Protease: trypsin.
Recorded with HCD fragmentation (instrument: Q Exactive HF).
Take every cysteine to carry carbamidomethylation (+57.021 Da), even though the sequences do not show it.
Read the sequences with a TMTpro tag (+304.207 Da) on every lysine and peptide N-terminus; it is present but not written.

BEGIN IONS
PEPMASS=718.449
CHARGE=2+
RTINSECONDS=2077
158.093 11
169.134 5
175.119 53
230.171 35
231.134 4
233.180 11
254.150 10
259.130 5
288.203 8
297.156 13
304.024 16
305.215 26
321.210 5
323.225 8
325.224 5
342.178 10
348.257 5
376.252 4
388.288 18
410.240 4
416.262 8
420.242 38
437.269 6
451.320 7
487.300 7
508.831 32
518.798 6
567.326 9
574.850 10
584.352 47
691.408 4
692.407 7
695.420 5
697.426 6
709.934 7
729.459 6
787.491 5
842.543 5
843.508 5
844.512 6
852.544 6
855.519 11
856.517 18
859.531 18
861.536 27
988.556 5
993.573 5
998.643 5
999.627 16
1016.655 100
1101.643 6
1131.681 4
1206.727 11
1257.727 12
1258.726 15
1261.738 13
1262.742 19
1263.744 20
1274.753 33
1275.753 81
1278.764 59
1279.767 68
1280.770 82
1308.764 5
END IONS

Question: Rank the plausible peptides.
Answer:
* DKPAQIR (confidence 0.99)

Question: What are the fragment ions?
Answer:
mz,ion
158.09,y1-NH3
175.12,y1
288.20,y2
297.16,int(PAQ)
305.22,whole tag
410.24,int(PAQI)
416.26,y3
420.24,b1
487.30,y4
508.83,y6++
567.33,y5-NH3
574.85,b5++
584.35,y5
709.93,parent-NH3++
729.46,int(KPAQ)
852.54,b2
999.63,y6-NH3
1016.66,y6